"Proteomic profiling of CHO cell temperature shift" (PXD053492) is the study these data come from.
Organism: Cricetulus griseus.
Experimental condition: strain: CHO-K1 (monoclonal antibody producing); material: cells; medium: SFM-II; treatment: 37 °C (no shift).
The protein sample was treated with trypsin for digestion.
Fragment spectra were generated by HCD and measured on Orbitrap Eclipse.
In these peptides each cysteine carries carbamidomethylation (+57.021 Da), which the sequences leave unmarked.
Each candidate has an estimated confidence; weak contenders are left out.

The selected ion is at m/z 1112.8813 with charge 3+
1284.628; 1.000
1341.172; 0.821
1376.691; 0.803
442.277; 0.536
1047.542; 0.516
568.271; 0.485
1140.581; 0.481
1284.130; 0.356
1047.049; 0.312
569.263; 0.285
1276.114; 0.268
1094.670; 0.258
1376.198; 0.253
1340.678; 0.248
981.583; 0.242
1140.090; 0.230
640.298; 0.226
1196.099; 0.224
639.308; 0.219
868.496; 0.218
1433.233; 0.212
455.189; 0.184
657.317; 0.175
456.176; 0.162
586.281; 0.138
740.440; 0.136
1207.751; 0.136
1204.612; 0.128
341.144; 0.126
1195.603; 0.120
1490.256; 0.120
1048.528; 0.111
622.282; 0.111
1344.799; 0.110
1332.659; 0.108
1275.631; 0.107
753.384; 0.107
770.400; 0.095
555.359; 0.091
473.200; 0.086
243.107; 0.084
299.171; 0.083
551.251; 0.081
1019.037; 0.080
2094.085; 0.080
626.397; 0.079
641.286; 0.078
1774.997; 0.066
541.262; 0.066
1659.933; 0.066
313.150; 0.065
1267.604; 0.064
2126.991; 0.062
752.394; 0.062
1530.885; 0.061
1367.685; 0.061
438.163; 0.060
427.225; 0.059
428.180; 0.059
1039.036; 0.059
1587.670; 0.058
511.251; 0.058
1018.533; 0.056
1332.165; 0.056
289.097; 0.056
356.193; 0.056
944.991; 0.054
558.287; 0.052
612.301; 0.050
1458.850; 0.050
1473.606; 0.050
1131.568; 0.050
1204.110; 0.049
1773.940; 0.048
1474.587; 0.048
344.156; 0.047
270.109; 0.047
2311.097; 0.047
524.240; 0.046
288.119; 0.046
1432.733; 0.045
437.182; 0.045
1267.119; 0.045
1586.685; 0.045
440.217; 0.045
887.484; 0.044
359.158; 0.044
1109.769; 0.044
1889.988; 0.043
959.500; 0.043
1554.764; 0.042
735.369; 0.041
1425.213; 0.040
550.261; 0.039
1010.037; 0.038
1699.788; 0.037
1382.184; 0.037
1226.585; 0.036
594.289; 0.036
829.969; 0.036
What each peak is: {"y4": 442.277, "y5 +L": 555.359, "y6 +A": 626.397, "y7 +N": 740.440, "y8 +Q": 868.496, "y9 +L": 981.583, "y10 +L": 1094.670, "y11 +L": 1207.751, "y12 +H": 1344.799, "y13 +N": 1458.850, "y15++ +EA": 829.969, "y16 +D": 1773.940, "y16++": 887.484, "y17++ +D": 944.991, "y18++ +F": 1018.533, "y19++ +G": 1047.049, "y20++ +W": 1140.090, "y21++ +Q": 1204.110, "y22++ +C": 1284.130, "y23++ +I": 1340.678, "y24++ +A": 1376.198, "y25++ +L": 1432.733, "b3 +ETG": 288.119, "b4 +A": 359.158, "b5 +N": 473.200, "b6 +L": 586.281, "b7 +A": 657.317, "b8 +I": 770.400, "y18-NH3++": 1010.037, "y20-NH3++": 1131.568, "y21-NH3++": 1195.603, "y22-NH3++": 1275.631, "y23-NH3++": 1332.165, "y24-NH3++": 1367.685, "b3-H2O": 270.109, "b4-H2O": 341.144, "b5-H2O": 455.189, "b5-NH3": 456.176, "b6-H2O": 568.271, "b6-NH3": 569.263, "b7-H2O": 639.308, "b7-NH3": 640.298, "b8-H2O": 752.394, "b8-NH3": 753.384, "a6": 558.287, "int(QN)": 243.107, "int(CQ)": 289.097, "int(ANL)": 299.171, "int(TGAN)": 344.156, "int(LQN)": 356.193, "y18++ 13C": 1019.037, "y19++ 13C": 1047.542, "y21-NH3++ 13C": 1196.099, "y21++ 13C": 1204.612, "y22++ 13C": 1284.628, "y23-NH3++ 13C": 1332.659, "y24++ 13C": 1376.691}
Rank 1: ETGANLAICQWGFDDEANHLLLQNALPAVR [99%]
Molecular formula: C146H226N42O46S | Theoretical neutral mass: 3335.6357 Da | Precursor mass error: -4.1 ppm | Measured neutral mass: 3335.622 Da | Order not fixed by the main ion series: E1-G3, E16-A17, P27-R30